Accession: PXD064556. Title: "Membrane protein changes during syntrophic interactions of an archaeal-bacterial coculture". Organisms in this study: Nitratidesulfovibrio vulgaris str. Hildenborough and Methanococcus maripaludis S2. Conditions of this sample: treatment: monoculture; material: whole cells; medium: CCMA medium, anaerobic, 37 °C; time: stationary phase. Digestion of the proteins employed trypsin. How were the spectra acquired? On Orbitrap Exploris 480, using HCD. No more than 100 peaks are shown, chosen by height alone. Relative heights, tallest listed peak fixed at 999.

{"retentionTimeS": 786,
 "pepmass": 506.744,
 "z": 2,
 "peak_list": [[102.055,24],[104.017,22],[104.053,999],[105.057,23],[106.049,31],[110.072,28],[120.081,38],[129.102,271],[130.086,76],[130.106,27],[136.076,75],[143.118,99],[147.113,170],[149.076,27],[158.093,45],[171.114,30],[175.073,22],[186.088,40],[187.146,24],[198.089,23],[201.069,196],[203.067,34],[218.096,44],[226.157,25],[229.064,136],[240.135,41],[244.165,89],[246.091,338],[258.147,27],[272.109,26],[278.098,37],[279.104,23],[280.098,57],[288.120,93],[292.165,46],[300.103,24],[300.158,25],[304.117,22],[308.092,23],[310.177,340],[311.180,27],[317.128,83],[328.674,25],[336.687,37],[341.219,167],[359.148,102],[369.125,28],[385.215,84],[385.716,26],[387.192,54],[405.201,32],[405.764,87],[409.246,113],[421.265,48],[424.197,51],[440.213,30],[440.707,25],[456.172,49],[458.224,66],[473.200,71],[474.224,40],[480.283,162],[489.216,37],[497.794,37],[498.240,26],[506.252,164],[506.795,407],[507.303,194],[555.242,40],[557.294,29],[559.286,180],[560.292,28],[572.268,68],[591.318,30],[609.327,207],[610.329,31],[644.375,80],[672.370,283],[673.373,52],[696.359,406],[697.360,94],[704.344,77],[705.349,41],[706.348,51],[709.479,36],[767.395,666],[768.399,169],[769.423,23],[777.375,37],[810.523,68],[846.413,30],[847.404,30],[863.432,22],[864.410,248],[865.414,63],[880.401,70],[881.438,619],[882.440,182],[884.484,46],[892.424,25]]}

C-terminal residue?
It is lysine (K).

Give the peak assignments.
147.11 = y1 +K, 310.18 = y2 +Y, 409.25 = y3 +V, 480.28 = y4 +A, 609.33 = y5 +E, 696.36 = y6 +S, 767.40 = y7 +A, 881.44 = y8 +N, 246.09 = b2 +MN, 317.13 = b3 +A, 129.10 = y1-H2O, 130.09 = y1-NH3, 292.17 = y2-H2O, 591.32 = y5-H2O, 863.43 = y8-H2O, 864.41 = y8-NH3, 229.06 = b2-NH3, 300.10 = b3-NH3, 218.10 = a2, 143.12 = internal AV-CO, 158.09 = internal NA-CO, 171.11 = internal AV, 186.09 = internal NA, 288.12 = internal ASE, 300.16 = internal EAV, 387.19 = internal SEAV, 102.06 = E immonium, 104.05 = M immonium, 136.08 = Y immonium, 105.06 = M immonium M+1, 130.11 = y1-H2O M+1, 311.18 = y2 M+1, 610.33 = y5 M+1, 697.36 = y6 M+1, 768.40 = y7 M+1, 865.41 = y8-NH3 M+1, 882.44 = y8 M+1

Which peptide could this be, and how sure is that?
MNASEAVYK (prob. 0.99)

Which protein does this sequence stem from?
Sulfopyruvate decarboxylase subunit alpha (comD, Q6M060, Methanococcus maripaludis), residues 1 to 9.

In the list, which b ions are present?
b2 and b3.

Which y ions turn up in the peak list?
y1, y2, y3, y4, y5, y6, y7 and y8.